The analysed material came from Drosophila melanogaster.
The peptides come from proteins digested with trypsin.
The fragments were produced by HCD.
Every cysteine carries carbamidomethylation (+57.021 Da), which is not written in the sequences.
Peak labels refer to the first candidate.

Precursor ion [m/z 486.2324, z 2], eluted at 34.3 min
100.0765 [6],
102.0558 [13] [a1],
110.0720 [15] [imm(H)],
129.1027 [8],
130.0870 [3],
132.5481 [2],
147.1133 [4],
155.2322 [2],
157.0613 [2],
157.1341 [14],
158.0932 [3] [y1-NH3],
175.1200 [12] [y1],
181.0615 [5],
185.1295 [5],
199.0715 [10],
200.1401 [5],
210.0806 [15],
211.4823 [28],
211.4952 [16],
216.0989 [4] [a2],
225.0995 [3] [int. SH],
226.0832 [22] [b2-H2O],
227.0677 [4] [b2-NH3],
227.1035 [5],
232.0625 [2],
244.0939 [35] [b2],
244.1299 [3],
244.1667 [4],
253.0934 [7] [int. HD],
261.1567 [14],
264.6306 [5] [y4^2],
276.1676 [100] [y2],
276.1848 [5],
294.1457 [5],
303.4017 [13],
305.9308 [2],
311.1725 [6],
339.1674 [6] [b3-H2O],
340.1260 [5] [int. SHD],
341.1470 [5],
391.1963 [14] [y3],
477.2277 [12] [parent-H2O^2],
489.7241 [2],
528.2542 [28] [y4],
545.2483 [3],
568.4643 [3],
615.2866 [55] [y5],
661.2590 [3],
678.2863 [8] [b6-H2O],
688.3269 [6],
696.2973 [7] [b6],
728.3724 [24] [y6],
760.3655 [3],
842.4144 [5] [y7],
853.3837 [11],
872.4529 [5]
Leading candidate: ENLSHDTR - 99%
PTMs: none
Chemical formula: C38H62N14O16
Calculated mass: 970.4468 Da
Error: +3.5 ppm
Share of listed intensity explained: 63%
Bond coverage: 7 of 7
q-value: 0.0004
Neutral mass: 970.450 Da
Residues whose order the peaks leave open: none